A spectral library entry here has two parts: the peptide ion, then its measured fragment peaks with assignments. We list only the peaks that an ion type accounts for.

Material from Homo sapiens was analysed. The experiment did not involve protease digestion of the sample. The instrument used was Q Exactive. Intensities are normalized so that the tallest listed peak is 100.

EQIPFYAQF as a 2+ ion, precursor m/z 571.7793
m/z 84.045 intensidad 59.62 immonium E-H2O
m/z 86.096 intensidad 85.79 immonium L/I
m/z 101.071 intensidad 40.82 immonium Q
m/z 102.055 intensidad 10.63 a_1
m/z 120.080 intensidad 92.82 immonium F
m/z 136.075 intensidad 100.00 immonium Y
m/z 166.085 intensidad 58.20 y_1
m/z 200.102 intensidad 26.32 int AQ
m/z 207.112 intensidad 9.24 int YA-CO
m/z 217.133 intensidad 51.42 int PF-CO
m/z 235.107 intensidad 10.69 int YA
m/z 240.097 intensidad 40.77 b_2-H2O
m/z 241.079 intensidad 7.08 b_2-NH3
m/z 245.127 intensidad 72.71 int PF
m/z 258.107 intensidad 51.61 b_2
m/z 276.133 intensidad 36.50 y_2-H2O
m/z 277.116 intensidad 30.76 y_2-NH3
m/z 283.143 intensidad 5.91 int FY-CO
m/z 294.143 intensidad 7.46 y_2
m/z 311.137 intensidad 3.76 int FY
m/z 348.154 intensidad 5.60 y_3-NH3
m/z 353.180 intensidad 13.37 b_3-H2O
m/z 363.165 intensidad 5.47 int YAQ
m/z 371.191 intensidad 11.56 b_3
m/z 408.189 intensidad 42.53 int PFY
m/z 479.228 intensidad 18.38 int PFYA
m/z 597.301 intensidad 3.27 b_5-H2O
m/z 607.288 intensidad 4.57 int PFYAQ
m/z 615.310 intensidad 7.98 b_5
m/z 778.368 intensidad 7.00 b_6
Match confidence: 0.99